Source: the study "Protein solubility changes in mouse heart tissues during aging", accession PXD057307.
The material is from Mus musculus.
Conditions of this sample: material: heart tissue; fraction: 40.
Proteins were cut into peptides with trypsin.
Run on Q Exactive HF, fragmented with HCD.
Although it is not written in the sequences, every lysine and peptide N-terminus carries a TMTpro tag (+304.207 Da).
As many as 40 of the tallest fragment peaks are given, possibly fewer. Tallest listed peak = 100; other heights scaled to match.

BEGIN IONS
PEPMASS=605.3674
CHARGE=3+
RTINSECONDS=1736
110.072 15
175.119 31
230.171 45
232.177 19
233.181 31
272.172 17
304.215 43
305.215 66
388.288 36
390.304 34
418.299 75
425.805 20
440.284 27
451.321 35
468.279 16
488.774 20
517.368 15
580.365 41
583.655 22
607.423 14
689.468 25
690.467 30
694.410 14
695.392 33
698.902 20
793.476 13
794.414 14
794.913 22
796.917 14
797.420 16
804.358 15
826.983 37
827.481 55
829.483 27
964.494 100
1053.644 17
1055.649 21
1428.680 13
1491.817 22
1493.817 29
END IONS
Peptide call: IKPGDDEK (99%)
Modified residues: only the fixed ones; Elemental formula: C62[13C]21H139N13[15N]6O24; Monoisotopic mass: 1813.0767 Da; Mass error: +2.0 ppm; Cleavages seen: 5 of 7; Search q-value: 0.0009; Protein: Titin (Ttn, A2ASS6); Residues: 33518-33525
Marked peaks:
305.215 → intact tag
390.304 → a(1)
418.299 → b(1)
425.805 → b(2)(2+)
451.321 → y(1)
580.365 → y(2)
695.392 → y(3)
698.902 → y(7)(2+)
964.494 → y(6)